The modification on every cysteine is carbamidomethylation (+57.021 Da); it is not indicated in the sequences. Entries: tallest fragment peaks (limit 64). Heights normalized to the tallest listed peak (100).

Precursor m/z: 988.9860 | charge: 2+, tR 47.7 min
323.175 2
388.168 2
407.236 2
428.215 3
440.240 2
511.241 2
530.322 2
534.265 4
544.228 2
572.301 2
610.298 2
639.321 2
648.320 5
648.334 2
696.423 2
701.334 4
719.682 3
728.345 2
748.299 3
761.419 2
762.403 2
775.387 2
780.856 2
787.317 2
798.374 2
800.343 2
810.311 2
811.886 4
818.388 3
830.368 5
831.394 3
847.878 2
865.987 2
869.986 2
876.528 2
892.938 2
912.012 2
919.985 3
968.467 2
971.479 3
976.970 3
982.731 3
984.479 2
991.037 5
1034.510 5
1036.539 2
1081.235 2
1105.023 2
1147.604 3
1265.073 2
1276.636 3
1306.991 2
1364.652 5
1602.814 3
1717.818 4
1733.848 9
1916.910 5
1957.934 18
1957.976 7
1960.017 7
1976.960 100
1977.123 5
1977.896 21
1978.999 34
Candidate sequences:
1. EILSEEEISWLNSYHK (fairly confident, 90%)
Formula: C89H133N21O30
Intensity explained: 39%
Cleavages seen: 6 of 15
Taxon: Chryseobacterium nematophagum
Precursor neutral mass: 1975.957 Da
Order taken from the database: E1-E5, S9-L11, S13-K16
Labelled peaks:
mz,ion
534.27,y4
648.32,y5
1034.51,y8
1147.60,y9
1276.64,y10
572.30,b5
701.33,b6
830.37,b7
1717.82,y14-NH3
1976.96,precursor

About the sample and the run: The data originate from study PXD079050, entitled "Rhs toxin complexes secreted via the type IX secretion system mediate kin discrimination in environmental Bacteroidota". Organism(s): Chryseobacterium nematophagum. Cleaved with trypsin. The instrument used was timsTOF HT.